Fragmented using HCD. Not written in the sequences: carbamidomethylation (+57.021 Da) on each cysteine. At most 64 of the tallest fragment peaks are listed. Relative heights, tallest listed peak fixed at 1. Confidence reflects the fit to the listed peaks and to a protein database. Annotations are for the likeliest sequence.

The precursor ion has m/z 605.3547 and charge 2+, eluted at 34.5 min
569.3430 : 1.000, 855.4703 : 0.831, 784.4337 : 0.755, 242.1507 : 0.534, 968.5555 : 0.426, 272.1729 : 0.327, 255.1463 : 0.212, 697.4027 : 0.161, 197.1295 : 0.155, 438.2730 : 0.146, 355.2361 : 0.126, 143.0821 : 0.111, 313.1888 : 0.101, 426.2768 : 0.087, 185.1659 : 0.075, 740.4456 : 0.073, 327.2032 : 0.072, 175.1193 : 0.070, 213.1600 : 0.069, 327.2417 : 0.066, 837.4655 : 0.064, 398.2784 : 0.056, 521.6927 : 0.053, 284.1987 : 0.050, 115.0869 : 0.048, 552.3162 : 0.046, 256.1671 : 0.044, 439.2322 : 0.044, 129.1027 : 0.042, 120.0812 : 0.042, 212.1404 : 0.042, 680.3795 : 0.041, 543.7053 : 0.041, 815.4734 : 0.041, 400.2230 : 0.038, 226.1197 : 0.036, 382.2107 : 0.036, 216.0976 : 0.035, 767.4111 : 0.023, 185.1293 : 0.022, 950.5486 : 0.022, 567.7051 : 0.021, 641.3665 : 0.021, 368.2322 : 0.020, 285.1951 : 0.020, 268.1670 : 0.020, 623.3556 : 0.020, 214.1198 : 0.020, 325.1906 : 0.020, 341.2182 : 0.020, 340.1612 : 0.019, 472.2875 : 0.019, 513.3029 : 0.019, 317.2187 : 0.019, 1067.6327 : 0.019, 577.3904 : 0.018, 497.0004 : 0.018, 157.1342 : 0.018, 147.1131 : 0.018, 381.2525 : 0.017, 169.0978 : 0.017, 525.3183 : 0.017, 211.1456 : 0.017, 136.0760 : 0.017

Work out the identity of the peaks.
175.1193 is y(1) +R, 272.1729 is y(2) +P, 472.2875 is y(4) +SI, 569.3430 is y(5) +P, 697.4027 is y(6) +Q, 784.4337 is y(7) +S, 855.4703 is y(8) +A, 968.5555 is y(9) +L, 1067.6327 is y(10) +V, 143.0821 is b(2) +AA, 242.1507 is b(3) +V, 355.2361 is b(4) +L, 426.2768 is b(5) +A, 513.3029 is b(6) +S, 641.3665 is b(7) +Q, 255.1463 is y(2)-NH3, 368.2322 is y(3)-NH3, 552.3162 is y(5)-NH3, 680.3795 is y(6)-NH3, 767.4111 is y(7)-NH3, 837.4655 is y(8)-H2O, 950.5486 is y(9)-H2O, 623.3556 is b(7)-H2O, 115.0869 is a(2), 327.2417 is a(4), 398.2784 is a(5), 157.1342 is int. LA-CO, 185.1293 is int. LA, 185.1659 is int. VL-CO, 211.1456 is int. IP, 213.1600 is int. VL, 216.0976 is int. SQ, 226.1197 is int. QP, 284.1987 is int. AVL, 400.2230 is int. LASQ

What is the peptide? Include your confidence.
AAVLASQPSIPR
Confidence: high, 99%